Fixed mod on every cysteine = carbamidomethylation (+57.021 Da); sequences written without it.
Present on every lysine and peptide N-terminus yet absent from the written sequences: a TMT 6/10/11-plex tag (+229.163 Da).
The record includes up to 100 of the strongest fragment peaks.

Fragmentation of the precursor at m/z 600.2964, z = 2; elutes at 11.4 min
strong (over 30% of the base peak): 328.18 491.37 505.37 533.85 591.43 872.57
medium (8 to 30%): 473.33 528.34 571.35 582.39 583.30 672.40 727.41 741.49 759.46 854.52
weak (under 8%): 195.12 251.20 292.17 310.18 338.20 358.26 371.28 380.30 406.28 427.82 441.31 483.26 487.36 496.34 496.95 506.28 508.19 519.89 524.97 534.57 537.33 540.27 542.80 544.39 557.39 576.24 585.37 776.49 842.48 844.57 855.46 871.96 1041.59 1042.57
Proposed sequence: QDAQSLHGD, 0.99
PTMs: only the fixed ones
Chemical formula: C46[13C]4H79N14[15N]O19
Precursor mass error: +0.1 ppm
Explained intensity: 74%
Bond coverage: 8 of 8
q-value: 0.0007
Order taken from the database: none
Identified fragments:
- y3 +HGD, 328.18
- y4 +L, 441.31
- y5 +S, 528.34
- y7 +AQ, 727.41
- y8 +D, 842.48
- b1 +Q, 358.26
- b2 +D, 473.33
- b3 +A, 544.39
- b4 +Q, 672.40
- b5 +S, 759.46
- b6 +L, 872.57
- b7^2+ +H, 505.37
- b8^2+ +G, 533.85
- y3-H2O, 310.18
- b5-H2O, 741.49
- b6-H2O, 854.52
- a6, 844.57
- p-H2O^2+, 591.43

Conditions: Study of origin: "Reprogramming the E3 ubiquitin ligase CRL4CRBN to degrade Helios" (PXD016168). The material is from Homo sapiens. Recorded for this sample: run type: fraction series; strain: Jurkat; material: cells; health: T-cell acute lymphoblastic leukemia cell line; time: 4 hours; tmt channels: vehicle (DMSO) x3, ALV1 1 µM, ALV2 1 µM; fraction: 17. For digestion, trypsin was used. Measured on Orbitrap Fusion Lumos (CID). The fragment scans are low resolution (about ±0.5 m/z).